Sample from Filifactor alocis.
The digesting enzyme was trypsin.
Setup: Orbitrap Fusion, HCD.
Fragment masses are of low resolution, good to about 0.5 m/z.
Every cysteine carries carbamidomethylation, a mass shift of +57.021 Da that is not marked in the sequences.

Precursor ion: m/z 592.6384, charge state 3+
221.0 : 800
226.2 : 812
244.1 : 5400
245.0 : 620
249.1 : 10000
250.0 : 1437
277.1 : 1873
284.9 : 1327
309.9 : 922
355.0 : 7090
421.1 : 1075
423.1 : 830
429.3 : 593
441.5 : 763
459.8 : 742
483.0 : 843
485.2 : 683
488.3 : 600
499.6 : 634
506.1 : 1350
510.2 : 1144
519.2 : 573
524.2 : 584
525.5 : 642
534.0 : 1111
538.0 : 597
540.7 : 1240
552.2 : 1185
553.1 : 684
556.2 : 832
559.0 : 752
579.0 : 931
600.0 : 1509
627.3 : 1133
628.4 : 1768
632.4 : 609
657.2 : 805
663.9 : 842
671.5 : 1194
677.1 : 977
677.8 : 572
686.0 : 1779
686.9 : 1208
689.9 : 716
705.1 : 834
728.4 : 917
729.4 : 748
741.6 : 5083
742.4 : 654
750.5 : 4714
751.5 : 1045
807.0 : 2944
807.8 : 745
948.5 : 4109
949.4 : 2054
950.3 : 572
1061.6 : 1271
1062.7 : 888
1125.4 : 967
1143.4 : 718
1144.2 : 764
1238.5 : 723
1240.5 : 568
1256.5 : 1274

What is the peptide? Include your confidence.
YLEDGHIGYTAAAGLPK - 99%

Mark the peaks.
  244.1 y2
  249.1 a2
  277.1 b2
  485.2 y5
  556.2 y6
  600.0 y12^2
  627.3 y7
  628.4 y13^2
  686.0 y14^2
  728.4 y8
  750.5 y15^2
  807.0 y16^2
  948.5 y10
  949.4 y10+i
  1061.6 y11
  1062.7 y11+i

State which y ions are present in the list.
y2, y5, y6, y7, y8, y10, y11, y12, y13, y14, y15 and y16.

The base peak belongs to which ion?
You are looking at a2 at m/z 249.1, which corresponds to the first 2 residues (YL), charge 1+, minus CO.

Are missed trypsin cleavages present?
None were missed.

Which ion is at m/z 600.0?
The peak at m/z 600.0 is the ion y12^2, which here means the last 12 residues (HIGYTAAAGLPK), charge 2+.